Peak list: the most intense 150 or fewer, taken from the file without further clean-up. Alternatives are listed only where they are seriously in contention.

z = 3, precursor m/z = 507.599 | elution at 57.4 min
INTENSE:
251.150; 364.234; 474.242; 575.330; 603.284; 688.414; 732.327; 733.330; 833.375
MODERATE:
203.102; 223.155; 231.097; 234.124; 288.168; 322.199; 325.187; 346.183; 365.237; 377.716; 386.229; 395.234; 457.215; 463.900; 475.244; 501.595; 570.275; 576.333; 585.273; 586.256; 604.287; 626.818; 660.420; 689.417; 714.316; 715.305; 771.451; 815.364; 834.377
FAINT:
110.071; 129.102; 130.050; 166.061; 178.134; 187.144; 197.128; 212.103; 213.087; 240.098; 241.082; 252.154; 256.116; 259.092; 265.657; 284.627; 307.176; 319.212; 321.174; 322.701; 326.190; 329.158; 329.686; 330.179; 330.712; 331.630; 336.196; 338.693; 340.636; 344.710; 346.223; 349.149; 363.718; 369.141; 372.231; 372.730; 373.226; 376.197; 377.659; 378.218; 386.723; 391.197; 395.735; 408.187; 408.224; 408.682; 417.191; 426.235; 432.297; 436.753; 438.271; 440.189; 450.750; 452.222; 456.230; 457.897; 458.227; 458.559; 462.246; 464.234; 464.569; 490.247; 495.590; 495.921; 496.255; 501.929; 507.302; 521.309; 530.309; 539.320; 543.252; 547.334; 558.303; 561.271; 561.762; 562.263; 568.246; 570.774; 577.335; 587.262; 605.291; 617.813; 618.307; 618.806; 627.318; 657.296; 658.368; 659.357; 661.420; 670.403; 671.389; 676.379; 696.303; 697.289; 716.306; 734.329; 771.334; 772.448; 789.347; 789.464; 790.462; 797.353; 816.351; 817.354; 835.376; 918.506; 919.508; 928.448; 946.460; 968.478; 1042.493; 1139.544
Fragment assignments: 732.33 y6, 575.33 b5, 603.28 y5, 364.23 b3, 833.38 y7, 688.41 b6, 251.15 b2, 474.24 y4, 733.33 y6 13C, 714.32 y6-H2O, 576.33 b5 13C, 604.29 y5 13C, 834.38 y7 13C, 715.31 y6-NH3, 689.42 b6 13C, 325.19 int. LPN, 771.45 b7-H2O, 365.24 b3 13C, 346.18 y3, 585.27 y5-H2O, 570.28 y10-H2O++, 288.17 b5++, 626.82 y11-H2O++, 475.24 y4 13C, 231.10 int. TE, 660.42 a6, 457.22 y4-NH3, 501.60 precursor-H2O+++, 223.16 a2, 586.26 y5-NH3, 815.36 y7-H2O, 203.10 int. TE-CO, 386.23 b7-H2O++, 395.23 b7++, 816.35 y7-NH3, 501.93 precursor-H2O+++ 13C, 212.10 int. PN, 438.27 int. LPNL, 458.23 int. NLTE, 547.33 a5, 789.46 b7, 772.45 b7-H2O 13C, 734.33 y6 13C2, 918.51 b8, 627.32 y11-H2O++ 13C, 336.20 b6-NH3++, 570.77 y10-H2O++ 13C, 386.72 b7-NH3++, 110.07 immonium H, 329.16 y3-NH3, 716.31 y6-NH3 13C, 462.25 int. HLPN, 252.15 b2 13C, 241.08 int. EE-H2O, 543.25 int. EEQR, 558.30 b5-NH3, 344.71 b6++, 213.09 int. TE-H2O, 395.74 b7++ 13C, 259.09 int. EE, 946.46 y8, 577.34 b5 13C2, 605.29 y5 13C2, 835.38 y7 13C2, 408.68 y7-NH3++, 661.42 a6 13C, 587.26 y5-NH3 13C, 1139.54 y10-H2O, 790.46 b7 13C, 671.39 b6-NH3, 456.23 y4-H2O, 450.75 b8-H2O++, 417.19 y7++, 670.40 b6-H2O, 408.19 y7-H2O++, 928.45 y8-H2O, 346.22 b3-H2O, 919.51 b8 13C, 1042.49 y9-H2O, 426.24 int. PNLT, 817.35 y7-NH3 13C, 326.19 int. LPN 13C
Candidates: {"LHLPNLTEEQRNG": 0.99}
Modified residues: none | Molecular formula: C64H105N21O22 | Calculated mass: 1519.7743 Da | Bonds covered: 8 of 12 | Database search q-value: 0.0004 | Protein: Immunoglobulin G-binding protein A (spa, P38507) | Precursor neutral mass: 1519.775 Da | Order taken from the database: L1-H2, P4-N5, R11-G13

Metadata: The sample originates from Homo sapiens. Sample details: extract: HLA-I bound peptides (immunoprecipitation). Which protease was used? None; the peptides were measured undigested. Fragmentation was carried out by HCD, with Orbitrap Fusion Lumos as the instrument.